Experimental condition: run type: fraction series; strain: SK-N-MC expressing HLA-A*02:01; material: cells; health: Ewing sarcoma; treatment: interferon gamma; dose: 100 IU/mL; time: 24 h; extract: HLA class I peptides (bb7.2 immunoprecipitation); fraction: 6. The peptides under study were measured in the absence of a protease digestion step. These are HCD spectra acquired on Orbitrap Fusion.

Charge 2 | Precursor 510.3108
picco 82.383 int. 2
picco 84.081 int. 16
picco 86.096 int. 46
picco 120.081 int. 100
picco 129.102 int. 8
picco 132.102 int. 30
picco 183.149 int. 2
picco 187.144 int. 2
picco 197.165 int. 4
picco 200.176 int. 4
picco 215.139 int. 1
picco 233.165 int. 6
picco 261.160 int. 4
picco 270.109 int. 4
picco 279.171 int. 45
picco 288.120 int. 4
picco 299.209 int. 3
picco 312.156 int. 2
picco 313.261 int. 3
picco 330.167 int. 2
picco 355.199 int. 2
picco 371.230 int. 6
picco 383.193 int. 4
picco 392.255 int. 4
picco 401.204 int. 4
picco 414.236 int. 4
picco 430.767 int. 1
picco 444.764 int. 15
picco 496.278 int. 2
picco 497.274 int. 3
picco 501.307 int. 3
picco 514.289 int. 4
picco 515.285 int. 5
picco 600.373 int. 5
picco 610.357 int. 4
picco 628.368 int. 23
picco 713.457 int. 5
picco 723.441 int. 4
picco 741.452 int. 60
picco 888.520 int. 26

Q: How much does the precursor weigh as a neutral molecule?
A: Mass (neutral) 1018.607 Da, computed as (m/z − 1.00728) × 2.

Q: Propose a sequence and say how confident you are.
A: KVADTILFL
Reliability: very high

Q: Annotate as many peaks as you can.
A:
mz,ion
120.081,immonium F
741.452,b7
86.096,immonium L/I
279.171,y2
132.102,y1
888.520,b8
628.368,b6
84.081,immonium K-NH3
444.764,b8²⁺
371.230,b7²⁺
515.285,b5
713.457,a7
600.373,a6
414.236,b4
401.204,int ADTI
288.120,int ADT
610.357,b6-H2O
261.160,y2-H2O
723.441,b7-H2O
392.255,y3
200.176,a2
270.109,int ADT-H2O
497.274,b5-H2O
501.307,prec-H2O²⁺
299.209,b3
312.156,int DTI-H2O
187.144,int TI-CO
330.167,int DTI
215.139,int TI

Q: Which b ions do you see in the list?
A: b3, b4, b5, b6, b7 and b8.

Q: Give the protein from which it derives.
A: Pre-rRNA-processing protein TSR1 homolog (TSR1, Q2NL82), residues 151 to 159.